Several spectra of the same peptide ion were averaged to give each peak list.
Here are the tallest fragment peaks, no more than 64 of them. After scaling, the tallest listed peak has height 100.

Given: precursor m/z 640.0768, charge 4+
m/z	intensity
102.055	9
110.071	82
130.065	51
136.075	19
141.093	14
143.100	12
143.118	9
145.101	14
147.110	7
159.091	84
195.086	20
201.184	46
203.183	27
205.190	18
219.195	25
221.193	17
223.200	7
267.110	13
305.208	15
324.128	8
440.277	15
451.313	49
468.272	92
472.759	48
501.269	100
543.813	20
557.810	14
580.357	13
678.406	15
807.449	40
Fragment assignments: 451.313 (y1), 580.357 (y2), 468.272 (b1), 678.406 (b3), 807.449 (b4), 472.759 (b5^2+), 501.269 (b6^2+), 557.810 (b7^2+), 440.277 (a1), 195.086 (int HG), 267.110 (int EH), 324.128 (int EHG), 102.055 (Imm-E), 110.071 (Imm-H), 136.075 (Imm-Y), 159.091 (Imm-W), 305.208 (tag ion)
Top hit: (itraq8)-YPIEHGIVSNWDDM(ox)EK(itraq8), 70%; or (itraq8)-YPIEHGIVSNW(ox)DDMEK(itraq8), 25%

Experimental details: Taxon: Arabidopsis thaliana. Fragmentation was done with HCD.